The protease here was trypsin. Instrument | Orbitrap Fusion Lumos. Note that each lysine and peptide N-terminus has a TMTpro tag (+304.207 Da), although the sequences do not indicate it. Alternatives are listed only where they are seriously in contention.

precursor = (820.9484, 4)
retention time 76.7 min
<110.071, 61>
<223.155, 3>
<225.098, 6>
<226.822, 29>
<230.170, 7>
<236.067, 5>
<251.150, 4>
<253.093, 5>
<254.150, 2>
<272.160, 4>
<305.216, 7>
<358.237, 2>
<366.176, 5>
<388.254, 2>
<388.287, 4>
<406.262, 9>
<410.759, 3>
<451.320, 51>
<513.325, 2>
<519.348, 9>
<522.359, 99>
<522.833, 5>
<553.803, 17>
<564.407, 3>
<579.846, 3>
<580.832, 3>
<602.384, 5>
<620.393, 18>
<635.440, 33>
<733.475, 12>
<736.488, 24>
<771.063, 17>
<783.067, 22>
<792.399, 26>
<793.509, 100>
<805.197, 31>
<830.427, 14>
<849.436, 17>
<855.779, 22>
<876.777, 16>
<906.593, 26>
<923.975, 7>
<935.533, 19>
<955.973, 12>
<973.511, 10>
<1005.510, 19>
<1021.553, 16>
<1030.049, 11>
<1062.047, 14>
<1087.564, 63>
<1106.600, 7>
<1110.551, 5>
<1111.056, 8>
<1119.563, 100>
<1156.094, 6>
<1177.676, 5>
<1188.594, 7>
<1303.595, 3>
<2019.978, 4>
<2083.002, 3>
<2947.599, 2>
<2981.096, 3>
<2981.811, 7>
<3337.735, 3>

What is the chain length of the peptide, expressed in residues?
Residue count: 25.

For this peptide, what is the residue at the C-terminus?
It is lysine (K).

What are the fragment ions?
ion	m/z
b18 2+	1119.563
y5	793.509
y2	522.359
imm. H	110.071
y1	451.320
y3	635.440
y6	906.593
b19 3+	792.399
y4	736.488
b16 2+	1005.510
b6	935.533
b3	620.393
b17 2+	1062.047
b15 2+	955.973
b4	733.475
y16-NH3 2+	1030.049
b1	406.262
b2	519.348
b18-NH3 2+	1111.056
intact tag	305.216
b8	1106.600
internal DH-CO	225.098
b18-H2O 2+	1110.551
internal DH	253.093
b3-H2O	602.384
internal IDH	366.176
internal HL	251.150
internal LGT	272.160
internal HL-CO	223.155
y8 2+	579.846
y7-H2O 2+	513.325
y5-H2O 2+	388.254
internal LGT-H2O	254.150

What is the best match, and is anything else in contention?
TLTISDNGVGM[Oxidation]TRDEVIDHLGTIAK
How sure: high

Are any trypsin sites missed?
The number of missed sites is 1: after R13.

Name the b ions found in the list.
b1, b2, b3, b4, b6, b8, b15, b16, b17, b18 and b19.

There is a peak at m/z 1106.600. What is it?
Identity of m/z 1106.600: b8 - the first 8 residues (TLTISDNG), charge 1+.

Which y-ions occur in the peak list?
y1, y2, y3, y4, y5, y6 and y8.